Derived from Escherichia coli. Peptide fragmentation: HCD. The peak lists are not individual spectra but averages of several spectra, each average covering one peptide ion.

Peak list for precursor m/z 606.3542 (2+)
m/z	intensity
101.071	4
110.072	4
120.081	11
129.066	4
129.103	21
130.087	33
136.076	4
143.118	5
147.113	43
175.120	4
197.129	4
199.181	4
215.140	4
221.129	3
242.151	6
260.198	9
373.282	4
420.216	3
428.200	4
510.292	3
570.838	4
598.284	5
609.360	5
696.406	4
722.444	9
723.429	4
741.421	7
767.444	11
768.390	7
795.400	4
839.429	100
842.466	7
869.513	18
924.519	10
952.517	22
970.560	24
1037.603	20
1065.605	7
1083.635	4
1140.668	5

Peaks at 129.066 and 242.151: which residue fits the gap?
The spacing comes out at 113.085. That corresponds to leucine or isoleucine (L/I), residue mass 113.084.

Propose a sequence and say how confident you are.
AGLTFLVDLIK with a sodium ion in place of a proton (+21.982 Da) (unlocalised) (0.99)

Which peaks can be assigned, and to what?
101.07 -> a2, 120.08 -> immonium F, 129.07 -> b2, 129.10 -> y1-H2O, 130.09 -> y1-NH3, 147.11 -> y1, 197.13 -> int. LT-H2O, 215.14 -> int. LT, 242.15 -> b3, 260.20 -> y2, 373.28 -> y3, 510.29 -> y4, 570.84 -> y10^2+, 609.36 -> y5, 722.44 -> y6, 839.43 -> b8, 869.51 -> y7, 924.52 -> a9, 952.52 -> b9, 970.56 -> y8, 1037.60 -> a10, 1065.61 -> b10, 1140.67 -> y10

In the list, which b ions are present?
b2, b3, b8, b9 and b10.

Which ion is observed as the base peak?
The peak at m/z 839.429 comes from b8, that is, the first 8 residues (AGLTFLVD), charge 1+.

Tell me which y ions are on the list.
y1, y2, y3, y4, y5, y6, y7, y8 and y10.